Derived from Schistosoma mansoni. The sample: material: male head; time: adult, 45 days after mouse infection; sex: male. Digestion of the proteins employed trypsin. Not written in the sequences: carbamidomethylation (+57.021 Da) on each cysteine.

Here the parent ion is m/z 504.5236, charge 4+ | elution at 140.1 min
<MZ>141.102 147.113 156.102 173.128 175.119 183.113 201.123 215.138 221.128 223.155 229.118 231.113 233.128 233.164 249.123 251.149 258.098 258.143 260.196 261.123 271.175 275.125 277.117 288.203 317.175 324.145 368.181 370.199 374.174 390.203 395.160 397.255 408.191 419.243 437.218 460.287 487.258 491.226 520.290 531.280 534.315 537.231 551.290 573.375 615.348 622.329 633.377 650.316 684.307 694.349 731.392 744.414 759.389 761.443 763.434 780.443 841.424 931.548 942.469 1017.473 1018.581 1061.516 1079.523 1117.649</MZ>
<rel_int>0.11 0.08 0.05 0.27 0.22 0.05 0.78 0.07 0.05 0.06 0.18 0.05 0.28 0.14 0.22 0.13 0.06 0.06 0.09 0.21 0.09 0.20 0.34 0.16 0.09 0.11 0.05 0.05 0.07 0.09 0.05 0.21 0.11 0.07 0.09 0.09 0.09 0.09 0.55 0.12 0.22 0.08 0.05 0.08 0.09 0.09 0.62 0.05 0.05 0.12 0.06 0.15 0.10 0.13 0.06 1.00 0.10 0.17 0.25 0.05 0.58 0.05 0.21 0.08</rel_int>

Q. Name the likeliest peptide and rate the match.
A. {"FEIPYFTVSGLQVHHLK": "confident"}

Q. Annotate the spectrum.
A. y5 633.38; y9 1018.58; b2 277.12; a2 249.12; y4 534.32; y3 397.26; y8 931.55; y6-NH3 744.41; y6 761.44; int(PYF) 408.19; y2 260.20; b3 390.20; b4 487.26; y10 1117.65; y1 147.11; int(SGL) 258.14; b5 650.32

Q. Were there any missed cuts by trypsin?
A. No missed sites.

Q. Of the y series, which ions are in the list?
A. y1, y2, y3, y4, y5, y6, y8, y9 and y10.

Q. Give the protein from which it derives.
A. Putative clathrin coat assembly protein ap-1 (A0A3Q0KGX2), residues 380 to 396.

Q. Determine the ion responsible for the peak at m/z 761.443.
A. The peak at m/z 761.443 belongs to y6, i.e. the last 6 residues (QVHHLK), charge 1+.